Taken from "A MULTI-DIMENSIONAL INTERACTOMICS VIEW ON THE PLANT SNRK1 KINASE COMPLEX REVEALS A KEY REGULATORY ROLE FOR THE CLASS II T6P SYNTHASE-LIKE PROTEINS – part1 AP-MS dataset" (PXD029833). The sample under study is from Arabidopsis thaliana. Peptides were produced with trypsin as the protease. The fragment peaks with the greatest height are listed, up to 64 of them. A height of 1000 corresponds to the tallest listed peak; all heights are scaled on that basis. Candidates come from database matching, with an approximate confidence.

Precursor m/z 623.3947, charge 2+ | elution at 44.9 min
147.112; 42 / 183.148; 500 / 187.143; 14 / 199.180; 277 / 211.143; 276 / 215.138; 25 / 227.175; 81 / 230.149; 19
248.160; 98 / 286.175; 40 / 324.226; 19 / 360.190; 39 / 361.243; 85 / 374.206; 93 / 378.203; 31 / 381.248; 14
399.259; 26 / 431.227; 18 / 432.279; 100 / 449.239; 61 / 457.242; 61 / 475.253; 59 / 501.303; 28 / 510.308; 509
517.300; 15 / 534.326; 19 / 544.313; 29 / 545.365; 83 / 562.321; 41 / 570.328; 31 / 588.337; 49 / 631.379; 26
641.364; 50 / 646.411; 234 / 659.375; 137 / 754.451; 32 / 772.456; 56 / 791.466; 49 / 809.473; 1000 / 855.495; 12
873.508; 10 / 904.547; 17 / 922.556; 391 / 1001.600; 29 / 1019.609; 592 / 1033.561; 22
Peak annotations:
y1 +K: 147.112
y2 +T: 248.160
y3 +L: 361.243
y4 +A: 432.279
y5 +L: 545.365
y6 +T: 646.411
y7 +Y: 809.473
y8 +L: 922.556
y9 +P: 1019.609
y9(2+): 510.308
b2 +LL: 227.175
b3 +P: 324.226
y2-H2O: 230.149
y7-H2O: 791.466
y8-H2O: 904.547
y9-H2O: 1001.600
y9-H2O(2+): 501.303
a2: 199.180
LP-CO internal: 183.148
TL-CO internal: 187.143
LP internal: 211.143
TL internal: 215.138
TLA internal: 286.175
LYT-H2O internal: 360.190
PLY internal: 374.206
LYT internal: 378.203
TLAL internal: 399.259
YTLA internal: 449.239
PLYT internal: 475.253
PLYTL internal: 588.337
PLYTLA internal: 659.375
Peptide: LLPLYTLALTK [0.99]
Modified residues: none | Elemental formula: C61H104N12O15 | Calculated mass: 1244.7744 Da | Mass error: +0.4 ppm | Bond coverage: 9 of 10 | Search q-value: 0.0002